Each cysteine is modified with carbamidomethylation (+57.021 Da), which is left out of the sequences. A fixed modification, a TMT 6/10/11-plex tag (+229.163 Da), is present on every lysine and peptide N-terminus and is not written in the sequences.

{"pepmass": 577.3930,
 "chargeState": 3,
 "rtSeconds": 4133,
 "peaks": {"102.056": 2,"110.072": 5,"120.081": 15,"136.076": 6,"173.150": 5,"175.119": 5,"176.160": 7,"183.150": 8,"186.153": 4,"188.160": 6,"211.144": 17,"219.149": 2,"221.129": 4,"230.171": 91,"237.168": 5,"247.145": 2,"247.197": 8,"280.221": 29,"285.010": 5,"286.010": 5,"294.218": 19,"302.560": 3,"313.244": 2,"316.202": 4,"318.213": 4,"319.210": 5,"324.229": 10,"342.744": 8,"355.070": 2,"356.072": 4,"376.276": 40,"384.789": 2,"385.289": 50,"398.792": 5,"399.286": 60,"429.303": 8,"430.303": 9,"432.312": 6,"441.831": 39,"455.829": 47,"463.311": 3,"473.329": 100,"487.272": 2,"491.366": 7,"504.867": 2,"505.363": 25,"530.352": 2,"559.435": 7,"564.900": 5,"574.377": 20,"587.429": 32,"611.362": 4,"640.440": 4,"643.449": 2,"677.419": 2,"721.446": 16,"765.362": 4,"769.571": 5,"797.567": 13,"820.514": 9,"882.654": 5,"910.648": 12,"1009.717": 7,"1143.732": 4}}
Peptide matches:
1) KPLIVFTPK, probability 0.99
Formula: C76[13C]12H147N14[15N]3O17
Theoretical neutral mass: 1729.1474 Da
Error: +5.6 ppm
Matched intensity: 68%
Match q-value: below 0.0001
Marked peaks:
473.329 y2
230.171 tag ion
399.286 b3 2+
455.829 b4 2+
376.276 y1
587.429 b1
505.363 b5 2+
574.377 y3
294.218 b1 2+
211.144 PL internal
721.446 y4
120.081 imm F
797.567 b3
910.648 b4
324.229 PLI internal
820.514 y5
342.744 b2 2+
183.150 PL-CO internal
559.435 a1
1009.717 b5
769.571 a3
237.168 y2 2+
882.654 a4
1143.732 y8
247.145 VF internal
219.149 VF-CO internal

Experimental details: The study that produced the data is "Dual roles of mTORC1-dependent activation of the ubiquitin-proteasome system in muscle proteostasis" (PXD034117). In terms of species, the sample is from Mus musculus. Experimental condition: material: skeletal muscle. Protease for the digest: trypsin. The data come from Q Exactive HF.